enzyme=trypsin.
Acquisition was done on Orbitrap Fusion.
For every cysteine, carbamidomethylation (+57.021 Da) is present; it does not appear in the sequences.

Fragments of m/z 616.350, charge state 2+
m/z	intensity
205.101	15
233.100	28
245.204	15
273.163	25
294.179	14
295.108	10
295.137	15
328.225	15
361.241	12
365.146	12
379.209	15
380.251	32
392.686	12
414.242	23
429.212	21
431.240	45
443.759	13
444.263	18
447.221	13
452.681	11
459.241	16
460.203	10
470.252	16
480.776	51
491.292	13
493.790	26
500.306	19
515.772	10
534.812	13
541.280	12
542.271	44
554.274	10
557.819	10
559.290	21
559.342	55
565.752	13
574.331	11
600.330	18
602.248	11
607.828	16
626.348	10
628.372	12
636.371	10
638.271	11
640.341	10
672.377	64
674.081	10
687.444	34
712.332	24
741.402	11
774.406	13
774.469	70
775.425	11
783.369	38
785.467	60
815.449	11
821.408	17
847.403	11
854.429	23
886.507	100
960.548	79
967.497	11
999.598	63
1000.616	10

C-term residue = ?
Lysine, symbol K.

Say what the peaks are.
294.179 y2; 431.240 y3; 559.290 y4; 672.377 y5; 785.467 y6; 886.507 y7; 443.759 y7^2+; 999.598 y8; 500.306 y8^2+; 447.221 b4; 542.271 y4-17; 491.292 y8-18^2+; 429.212 b4-18; 205.101 a2; 607.828 p-17^2+; 379.209 int(IQH)

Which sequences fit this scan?
1. TMLTLIQHFK (prob. 90%)

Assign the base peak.
Peak at m/z 886.507, assigned y7: the last 7 residues (TLIQHFK), charge 1+.

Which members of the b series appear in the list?
b4.